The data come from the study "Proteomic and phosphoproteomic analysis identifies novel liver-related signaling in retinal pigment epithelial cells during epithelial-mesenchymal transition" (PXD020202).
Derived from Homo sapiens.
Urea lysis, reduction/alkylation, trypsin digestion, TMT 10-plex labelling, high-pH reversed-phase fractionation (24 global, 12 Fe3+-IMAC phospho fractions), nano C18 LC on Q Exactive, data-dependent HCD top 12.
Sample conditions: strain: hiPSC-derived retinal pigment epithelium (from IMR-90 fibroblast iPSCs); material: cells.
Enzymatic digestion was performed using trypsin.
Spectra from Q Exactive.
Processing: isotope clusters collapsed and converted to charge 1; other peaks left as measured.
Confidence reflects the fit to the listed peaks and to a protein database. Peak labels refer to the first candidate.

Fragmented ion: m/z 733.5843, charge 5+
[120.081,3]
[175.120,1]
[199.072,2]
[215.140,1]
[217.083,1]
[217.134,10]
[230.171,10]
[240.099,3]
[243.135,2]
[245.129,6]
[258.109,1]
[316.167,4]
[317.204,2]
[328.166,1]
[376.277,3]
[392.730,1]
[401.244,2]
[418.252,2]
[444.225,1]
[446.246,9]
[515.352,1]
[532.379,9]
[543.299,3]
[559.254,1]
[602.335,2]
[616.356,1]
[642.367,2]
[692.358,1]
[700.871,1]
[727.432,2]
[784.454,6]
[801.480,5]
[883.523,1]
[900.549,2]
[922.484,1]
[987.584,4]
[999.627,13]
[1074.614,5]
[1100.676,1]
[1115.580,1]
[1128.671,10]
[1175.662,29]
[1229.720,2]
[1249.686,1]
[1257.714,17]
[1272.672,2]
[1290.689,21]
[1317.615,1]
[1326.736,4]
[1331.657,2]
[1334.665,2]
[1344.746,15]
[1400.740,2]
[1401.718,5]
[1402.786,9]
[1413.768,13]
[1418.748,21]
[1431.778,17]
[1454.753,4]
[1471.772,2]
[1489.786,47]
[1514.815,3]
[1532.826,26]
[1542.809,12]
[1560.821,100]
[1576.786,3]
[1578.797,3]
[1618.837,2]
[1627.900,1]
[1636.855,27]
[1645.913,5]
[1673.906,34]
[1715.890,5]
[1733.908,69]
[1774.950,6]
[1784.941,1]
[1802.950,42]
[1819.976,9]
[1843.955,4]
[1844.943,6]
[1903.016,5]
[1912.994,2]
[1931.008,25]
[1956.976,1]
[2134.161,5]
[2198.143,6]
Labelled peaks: 376.277 -> y1 | 532.379 -> y2 | 801.480 -> y5 | 401.244 -> y5(2+) | 900.549 -> y6 | 987.584 -> y7 | 1074.614 -> y8 | 1175.662 -> y9 | 1290.689 -> y10 | 1418.748 -> y11 | 1489.786 -> y12 | 1636.855 -> y13 | 1733.908 -> y14 | 317.204 -> b1 | 446.246 -> b2 | 543.299 -> b3 | 642.367 -> b4 | 999.627 -> b5 | 1128.671 -> b6 | 1257.714 -> b7 | 1344.746 -> b8 | 1431.778 -> b9 | 1560.821 -> b10 | 1673.906 -> b11 | 1802.950 -> b12 | 1931.008 -> b13 | 515.352 -> y2-NH3 | 727.432 -> y4-NH3 | 784.454 -> y5-NH3 | 392.730 -> y5-NH3(2+) | 883.523 -> y6-NH3 | 1272.672 -> y10-H2O | 1400.740 -> y11-H2O | 1401.718 -> y11-NH3 | 700.871 -> y11-H2O(2+) | 1471.772 -> y12-H2O | 1618.837 -> y13-H2O | 1715.890 -> y14-H2O | 1843.955 -> y15-H2O | 1844.943 -> y15-NH3 | 922.484 -> y15-H2O(2+) | 1326.736 -> b8-H2O | 1413.768 -> b9-H2O | 1542.809 -> b10-H2O | 1784.941 -> b12-H2O | 1912.994 -> b13-H2O | 418.252 -> a2 | 1100.676 -> a6 | 1229.720 -> a7 | 1532.826 -> a10 | 1645.913 -> a11 | 1774.950 -> a12 | 1903.016 -> a13 | 199.072 -> internal ES-H2O | 215.140 -> internal EL-CO | 217.083 -> internal ES | 217.134 -> internal PF-CO | 240.099 -> internal EQ-H2O | 243.135 -> internal EL | 245.129 -> internal PF | 258.109 -> internal EQ | 316.167 -> internal PFA | 444.225 -> internal QPFA | 559.254 -> internal PFAQD | 616.356 -> internal K[TMT6plex]EE | 120.081 -> Imm-F | 230.171 -> intact tag
Putative IDs:
  [TMT6plex]-SEPVK[TMT6plex]EESSELEQPFAQDTSSVGPDRK[TMT6plex]: 0.99
PTMs: a TMT 6/10/11-plex tag on the N-terminus, a TMT 6/10/11-plex tag on K5 and a TMT 6/10/11-plex tag on K27; Monoisotopic mass: 3662.8884 Da; Mass error: -0.9 ppm; Matched intensity: 92%; Bond coverage: 24 of 26; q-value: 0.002; Order taken from the database: G23-D25